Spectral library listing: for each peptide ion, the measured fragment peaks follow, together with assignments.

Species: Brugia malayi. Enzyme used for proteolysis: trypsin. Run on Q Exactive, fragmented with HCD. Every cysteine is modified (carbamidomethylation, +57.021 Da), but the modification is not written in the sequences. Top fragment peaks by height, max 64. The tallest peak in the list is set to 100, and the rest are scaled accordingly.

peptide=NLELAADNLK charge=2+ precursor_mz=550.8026
102.055 1 Imm-E
115.086 1
120.080 1
129.102 1 y(1)-18
130.086 5 y(1)-17
138.091 2
141.102 4
147.112 7 y(1)
147.956 1
149.972 2
155.117 8
163.991 4
165.971 4
173.055 2
175.987 7
183.112 8
190.052 7
193.997 10
197.128 2
197.997 2
200.139 34 a(2)
206.002 42
207.981 6
211.107 5 b(2)-17
215.138 2
224.011 5
224.023 2
228.133 15 b(2)
230.077 2
237.020 1
243.133 4
245.964 1
255.030 6
260.196 2 y(2)
286.964 2
286.968 2
286.979 11
287.973 11
298.139 2
301.113 2 internal-ADN
303.980 2
304.989 8
305.983 8
317.984 100
318.003 2
318.991 68
335.994 37
346.998 6
357.176 7 b(3)
374.238 2 y(3)
378.016 50
378.957 2
411.039 2
412.180 1
470.259 1 b(4)
485.233 1
489.265 4 y(4)
560.301 7 y(5)
562.007 1
613.946 1
631.337 9 y(6)
744.421 11 y(7)
855.448 2 y(8)-18
873.463 15 y(8)
Estimated confidence: 0.99

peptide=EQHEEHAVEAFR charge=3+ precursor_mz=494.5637
101.071 4 Imm-Q
102.055 16 a(1)
110.071 100 Imm-H
112.087 5 Imm-R-17
115.086 4
116.070 7
120.080 29 Imm-F
126.054 5
128.081 4
129.065 27
129.102 19
130.049 5
130.085 9
136.075 14
141.065 5
143.117 15 internal-AV-28
147.076 5
147.112 10
155.080 5
158.092 15 y(1)-17
159.112 4
171.112 6 internal-AV
173.091 4
175.118 36 y(1)
176.081 6
181.060 9
187.107 5
190.097 6
191.117 4
194.091 4
199.071 10
201.122 7 internal-VE-28
212.102 5
221.102 14
227.065 10
229.117 8 internal-VE
239.112 9 internal-HE-28
240.097 9 b(2)-18
249.097 13 internal-HE-18
253.110 5
267.107 15 internal-HE
305.159 7 y(2)-17
342.091 5
352.160 6
360.129 5
372.654 19
377.155 6 b(3)-18
378.139 12 b(3)-17
386.651 12 b(6)-18(2+)
393.223 11 y(3)
396.148 7 internal-HEE
399.113 4
408.861 4 y(10)(3+)
422.170 6 b(7)-18(2+)
425.212 9
484.202 5
485.279 5
488.557 30 p-18(3+)
506.196 6 b(4)-18
522.264 21 y(4)
612.787 11 y(10)(2+)
621.332 24 y(5)
635.237 6 b(5)-18
692.370 14 y(6)
Estimated confidence: 0.99

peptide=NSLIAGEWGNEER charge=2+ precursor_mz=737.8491
102.055 7 Imm-E
110.071 6
115.050 7
115.087 4
116.071 6
127.086 14
129.066 10 internal-AG
129.102 9
130.065 7
132.081 4
133.043 7
147.112 7
157.060 13
157.133 4 internal-IA-28
158.092 11 y(1)-17
159.091 29 Imm-W
172.071 5 internal-GN
173.128 6 internal-SL-28
174.087 24 a(2)
175.118 30 y(1)
180.113 7
183.112 4 internal-SL-18
184.071 14 b(2)-18
185.055 5 b(2)-17
185.128 5 internal-IA
187.071 4 internal-GE
199.180 10 internal-LI-28
201.123 6 internal-SL
202.082 43 b(2)
210.123 4
226.118 15
227.175 5 internal-LI
228.133 6
234.144 8
238.118 15
244.093 4 internal-NE
246.126 5
252.134 4
256.128 5
267.144 6
269.160 8
270.144 4
279.144 13
280.128 11
287.135 4 y(2)-17
287.170 16 a(3)
297.155 33 b(3)-18
298.139 17 b(3)-17
304.161 17 y(2)
315.165 100 b(3)
331.197 27
341.181 4
428.249 15 b(4)
499.286 5 b(5)
547.245 5 y(4)
604.267 21 y(5)
661.332 10
760.401 4
790.345 33 y(6)
874.444 8
919.387 9 y(7)
976.409 63 y(8)
1047.446 87 y(9)
1160.531 31 y(10)
Estimated confidence: 0.99

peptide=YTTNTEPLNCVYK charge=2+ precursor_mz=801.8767
119.049 8
120.080 16
129.065 7
129.102 12 y(1)-18
130.086 16 y(1)-17
132.076 7
133.042 6 Imm-C(cam)
136.075 84 Imm-Y
147.112 14 y(1)
171.076 6
175.107 5 internal-TT-28
181.060 6
183.148 21 internal-PL-28
185.092 12 internal-TT-18
188.102 5 internal-TN-28
191.117 5
192.101 50
198.087 10 internal-TN-18
199.071 7
202.085 6
203.102 5 internal-TT
211.143 18 internal-PL
213.086 5 internal-TE-18
216.097 26 internal-TN
230.080 11
231.097 5 internal-TE
232.110 8
237.122 25 a(2)
247.107 26 b(2)-18
265.117 13 b(2)
275.079 15 internal-NC
282.107 5
283.139 6
299.134 12 internal-TTN-18
300.118 5
310.175 19 y(2)
317.144 9 internal-TTN
325.186 25 internal-PLN
330.144 5
342.212 5
348.154 11 b(3)-18
374.147 8 internal-NCV
394.207 12
409.243 6 y(3)
428.176 5
457.220 6
485.216 13 internal-PLNC
493.275 5
569.274 11 y(4)
584.283 6 internal-PLNCV
660.813 12 y(11)-18(2+)
674.275 5
683.316 13 y(5)
692.286 7 b(6)-18
783.857 5
792.865 7 p-18(2+)
793.365 15 p-17(2+)
893.451 100 y(7)
931.446 6
1004.480 5 y(8)-18
1022.492 19 y(8)
1123.542 14 y(9)
1237.583 9 y(10)
1338.632 9 y(11)
Estimated confidence: 0.99

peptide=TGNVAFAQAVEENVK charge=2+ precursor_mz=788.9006
101.071 15 Imm-Q
102.055 10 Imm-E
110.072 17
120.081 57 Imm-F
129.102 16 y(1)-18
130.086 16 y(1)-17
131.082 14 a(2)
136.076 16
141.102 14
143.118 12 internal-VA-28
147.113 22 y(1)
159.076 44 b(2)
169.097 13
171.112 15 internal-VA
172.071 15 internal-GN
173.092 10
181.097 8
183.076 10
185.092 10
186.124 36 internal-NV-28
191.118 21 internal-AF-28
199.180 11
200.103 26 internal-AQ
201.123 11 internal-VE-28
214.118 17 internal-NV
219.113 21 internal-AF
226.118 17
229.118 11 internal-VE
241.081 12
244.092 10 internal-EN
246.181 13 y(2)
254.113 9
255.108 9 b(3)-18
271.140 32 internal-GNV
273.119 100 b(3)
297.155 12
299.135 22
325.150 11
327.166 17
344.157 11
344.192 32 a(4)
347.171 10 internal-FAQ
353.182 9
355.124 14
360.224 18 y(3)
372.188 31 b(4)
398.202 19
408.187 11
415.229 10 a(5)
418.209 13 internal-AFAQ
426.197 25 b(5)-17
443.224 23 b(5)
489.270 15 y(4)
573.267 8 b(6)-17
590.291 12 b(6)
618.309 27 y(5)
717.375 19 y(6)
779.891 9 p-18(2+)
780.393 14 p-17(2+)
899.449 14 y(8)-17
916.473 34 y(8)
987.510 60 y(9)
1134.579 68 y(10)
1205.615 65 y(11)
Estimated confidence: 0.99

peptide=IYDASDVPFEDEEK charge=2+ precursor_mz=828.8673
102.055 8 Imm-E
102.832 5
106.988 5
107.666 7
120.080 10 Imm-F
129.102 6 y(1)-18
130.086 8 y(1)-17
136.075 98 Imm-Y
145.048 5
147.112 6 y(1)
157.339 5
159.076 9 internal-AS
187.070 7 internal-DA
203.661 6
217.133 30 internal-PF-28
241.081 7
245.127 11 internal-PF
249.159 51 a(2)
261.124 6
274.102 7 internal-DAS
275.683 5
276.155 7 y(2)
277.153 22 b(2)
279.096 8 internal-YD
305.402 6
324.486 5
338.368 5
345.176 6
346.117 6
387.187 9 y(3)-18
392.180 25 b(3)
410.519 5
483.843 6
489.196 11 internal-PFED
490.444 6
500.394 7
541.209 6
576.761 7
665.274 8 b(6)
696.671 7
765.342 6
808.144 7
880.822 6
893.384 100 y(7)
985.949 7
992.449 10 y(8)
1107.468 8 y(9)
1194.509 26 y(10)
1206.786 7
1380.567 10 y(12)
Estimated confidence: 0.99